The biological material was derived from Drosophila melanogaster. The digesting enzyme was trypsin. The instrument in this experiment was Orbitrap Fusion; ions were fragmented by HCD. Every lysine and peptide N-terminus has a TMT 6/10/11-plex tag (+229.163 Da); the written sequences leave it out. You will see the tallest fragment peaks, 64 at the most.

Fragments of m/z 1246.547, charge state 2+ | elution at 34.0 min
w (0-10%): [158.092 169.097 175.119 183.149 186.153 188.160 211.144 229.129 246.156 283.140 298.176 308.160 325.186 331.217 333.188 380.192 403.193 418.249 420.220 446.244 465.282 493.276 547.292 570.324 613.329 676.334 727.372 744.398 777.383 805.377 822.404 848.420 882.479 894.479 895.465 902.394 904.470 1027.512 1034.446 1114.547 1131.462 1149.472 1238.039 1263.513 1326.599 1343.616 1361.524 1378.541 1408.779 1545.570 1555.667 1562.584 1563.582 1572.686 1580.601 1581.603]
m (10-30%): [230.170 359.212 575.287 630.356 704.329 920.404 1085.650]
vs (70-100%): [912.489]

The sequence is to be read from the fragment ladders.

The precursor ion (m/z 1246.547, charge 2+) has a neutral mass of 2491.079 Da.

y ladder (C-terminus first), start = water + proton (19.018):
y1 175.119: +156.101 = R
y2 246.156: +71.037 = A
y3 333.188: +87.032 = S
y4 420.220: +87.032 = S
y6 630.356: +210.136 = a gap (could be L/I + P, in either order)
y7 744.398: +114.042 = N
y9 912.489: +168.091 = a gap (could be A + P, in either order)
y10 1027.512: +115.023 = D
y11 1114.547: +87.035 = S
y13 1343.616: +229.069 = a gap (could be D + N, in either order)
y15 1572.686: +229.070 = a gap (could be D + N, in either order)
Delta mass, final y ion to intact peptide (MH+): 919.40 = an open gap

The b ions, taken from the N-terminus, build up from a proton (1.007):
b1 359.212: +358.205 = E with the terminal +229.16
b2 446.244: +87.032 = S
b3 575.287: +129.043 = E
b4 704.329: +129.042 = E
b5 805.377: +101.048 = T
b6 920.404: +115.027 = D
b7 1034.446: +114.042 = N
b8 1149.472: +115.026 = D
b9 1263.513: +114.041 = N
b10 1378.541: +115.028 = D
b12 1580.601: +202.060 = a gap (could be A + M, or C + V, or D + S, in either order)

What the steps support is ESEETDNDNDSD<168.091>N<210.136>SSAR; they leave the rest open.

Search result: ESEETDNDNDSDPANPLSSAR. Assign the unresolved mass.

PA accounts for the 168.091 gap (calc. 168.090).
PL accounts for the 210.136 gap (calc. 210.137).
The whole peptide comes to 2491.079 Da, against 2491.079 measured.

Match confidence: 99%
Fragment matches: 158.092: y1-17; 169.097: PA internal; 175.119: y1; 183.149: PL-28 internal; 211.144: PL internal; 229.129: y2-17; 230.170: tag ion; 246.156: y2; 283.140: PAN internal; 298.176: PLS internal; 325.186: NPL internal; 331.217: a1; 333.188: y3; 359.212: b1; 380.192: PANP internal; 403.193: y4-17; 418.249: a2; 420.220: y4; 446.244: b2; 493.276: PANPL internal; 547.292: a3; 575.287: b3; 613.329: y6-17; 630.356: y6; 676.334: a4; 704.329: b4; 727.372: y7-17; 744.398: y7; 777.383: a5; 805.377: b5; 894.479: y9-18; 895.465: y9-17; 902.394: b6-18; 912.489: y9; 920.404: b6; 1027.512: y10; 1034.446: b7; 1114.547: y11; 1131.462: b8-18; 1149.472: b8; 1238.039: prec-17^2; 1263.513: b9; 1326.599: y13-17; 1343.616: y13; 1361.524: b10-17; 1378.541: b10; 1555.667: y15-17; 1562.584: b12-18; 1563.582: b12-17; 1572.686: y15; 1580.601: b12; 1581.603: b12 isotope